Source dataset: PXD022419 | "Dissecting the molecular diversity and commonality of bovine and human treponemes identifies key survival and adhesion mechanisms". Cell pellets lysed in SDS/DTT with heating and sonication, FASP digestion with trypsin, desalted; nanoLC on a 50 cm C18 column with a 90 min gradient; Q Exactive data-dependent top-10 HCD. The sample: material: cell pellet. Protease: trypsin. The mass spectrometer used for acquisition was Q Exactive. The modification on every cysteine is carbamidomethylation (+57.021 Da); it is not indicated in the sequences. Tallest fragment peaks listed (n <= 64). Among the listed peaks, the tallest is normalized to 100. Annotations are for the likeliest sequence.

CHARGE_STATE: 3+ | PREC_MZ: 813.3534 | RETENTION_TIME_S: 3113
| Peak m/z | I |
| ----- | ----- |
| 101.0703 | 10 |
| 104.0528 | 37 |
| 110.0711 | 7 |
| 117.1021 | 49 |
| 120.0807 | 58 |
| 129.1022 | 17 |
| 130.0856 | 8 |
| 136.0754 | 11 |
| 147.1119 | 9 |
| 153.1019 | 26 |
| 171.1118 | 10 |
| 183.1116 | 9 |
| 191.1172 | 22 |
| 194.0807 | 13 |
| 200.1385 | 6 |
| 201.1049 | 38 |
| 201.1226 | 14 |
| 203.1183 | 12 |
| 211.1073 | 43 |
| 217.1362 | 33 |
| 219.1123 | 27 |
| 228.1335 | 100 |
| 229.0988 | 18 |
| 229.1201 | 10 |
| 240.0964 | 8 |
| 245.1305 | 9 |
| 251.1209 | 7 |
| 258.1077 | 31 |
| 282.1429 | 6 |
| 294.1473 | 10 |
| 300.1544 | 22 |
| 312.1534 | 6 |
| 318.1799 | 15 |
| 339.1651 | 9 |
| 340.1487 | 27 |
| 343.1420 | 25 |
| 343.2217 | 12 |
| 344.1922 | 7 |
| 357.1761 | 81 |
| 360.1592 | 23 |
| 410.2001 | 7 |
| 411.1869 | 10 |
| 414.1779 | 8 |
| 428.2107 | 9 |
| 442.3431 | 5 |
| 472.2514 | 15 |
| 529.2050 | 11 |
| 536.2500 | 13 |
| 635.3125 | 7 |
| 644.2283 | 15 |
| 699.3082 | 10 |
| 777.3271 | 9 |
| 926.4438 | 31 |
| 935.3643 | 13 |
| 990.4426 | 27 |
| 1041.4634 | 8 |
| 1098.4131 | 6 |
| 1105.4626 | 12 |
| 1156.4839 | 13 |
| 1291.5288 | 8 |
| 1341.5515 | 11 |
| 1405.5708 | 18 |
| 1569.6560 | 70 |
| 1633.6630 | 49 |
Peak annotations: 147.1119 -> y1; 294.1473 -> y2; 536.2500 -> y5; 699.3082 -> y6; 990.4426 -> y9; 1105.4626 -> y10; 1291.5288 -> y12; 1405.5708 -> y13; 1633.6630 -> y15; 228.1335 -> b2; 357.1761 -> b3; 129.1022 -> y1-H2O; 130.0856 -> y1-NH3; 344.1922 -> y3-CH4SO; 472.2514 -> y5-CH4SO; 635.3125 -> y6-CH4SO; 926.4438 -> y9-CH4SO; 1041.4634 -> y10-CH4SO; 211.1073 -> b2-NH3; 339.1651 -> b3-H2O; 340.1487 -> b3-NH3; 200.1385 -> a2; 171.1118 -> int. VA; 191.1172 -> int. AF-CO; 201.1049 -> int. MP-CO; 219.1123 -> int. AF; 229.0988 -> int. MP; 240.0964 -> int. QE-H2O; 258.1077 -> int. QE; 282.1429 -> int. EVA-H2O; 300.1544 -> int. EVA; 318.1799 -> int. VAF; 343.1420 -> int. PMN; 414.1779 -> int. PMNA; 428.2107 -> int. QEVA; 529.2050 -> int. PMNAD; 644.2283 -> int. PMNADD; 101.0703 -> immonium Q; 104.0528 -> immonium M; 110.0711 -> immonium H; 120.0807 -> immonium F; 136.0754 -> immonium Y
Assignment: VQEVAFMPMNADDGPHYGANM[Oxidation]K (0.98)
PTMs: oxidation on M21
Molecular formula: C104H156N28O34S3
Calculated mass: 2437.0501 Da
Precursor mass error: -4.8 ppm
Share of listed intensity explained: 71%
Cleavages seen: 11 of 21
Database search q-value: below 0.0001
From protein: 34 kDa membrane antigen (HMPREF9195_02240, A0AA87NND5)
Residues: 132-153